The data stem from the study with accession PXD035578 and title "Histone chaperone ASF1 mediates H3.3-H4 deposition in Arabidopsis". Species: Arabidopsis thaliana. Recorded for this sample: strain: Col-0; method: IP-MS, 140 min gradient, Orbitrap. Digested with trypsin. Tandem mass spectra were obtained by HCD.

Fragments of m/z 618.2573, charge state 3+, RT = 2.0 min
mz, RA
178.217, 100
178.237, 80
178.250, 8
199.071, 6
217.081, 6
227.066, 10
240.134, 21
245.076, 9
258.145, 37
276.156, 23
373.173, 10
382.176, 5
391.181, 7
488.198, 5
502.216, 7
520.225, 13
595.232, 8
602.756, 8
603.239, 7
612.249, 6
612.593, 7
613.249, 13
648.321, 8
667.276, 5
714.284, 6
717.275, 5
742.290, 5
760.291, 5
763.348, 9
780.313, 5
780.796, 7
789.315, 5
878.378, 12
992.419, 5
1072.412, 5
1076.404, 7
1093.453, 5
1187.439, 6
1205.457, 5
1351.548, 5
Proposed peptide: EDEKEETNDDKEDEK - firm, 99%
Molecular formula: C72H113N19O38
Bonds covered: 10 of 14
Residues the ladder does not order: E1-D2, E3-K4, E14-K15
Marked peaks:
| m/z | ion |
|---|---|
| 217.081 | a2+ |
| 227.066 | b2-H2O+ |
| 245.076 | b2+ |
| 258.145 | y2-H2O+ |
| 276.156 | y2+ |
| 373.173 | y3-H2O+ |
| 382.176 | y6++ |
| 391.181 | y3+ |
| 488.198 | b8++ |
| 502.216 | b4+ |
| 520.225 | y4+ |
| 602.756 | y10-H2O++ |
| 603.239 | y10-NH3++ |
| 612.249 | precursor-H2O+++ |
| 612.593 | precursor-NH3+++ |
| 613.249 | b5-H2O+ |
| 648.321 | y5+ |
| 667.276 | b11++ |
| 742.290 | b6-H2O+ |
| 760.291 | b6+ |
| 763.348 | y6+ |
| 780.313 | b13-H2O++ |
| 780.796 | b13-NH3++ |
| 789.315 | b13++ |
| 878.378 | y7+ |
| 992.419 | y8+ |
| 1072.412 | b9-H2O+ |
| 1093.453 | y9+ |
| 1187.439 | b10-H2O+ |
| 1205.457 | b10+ |
| 1351.548 | y11+ |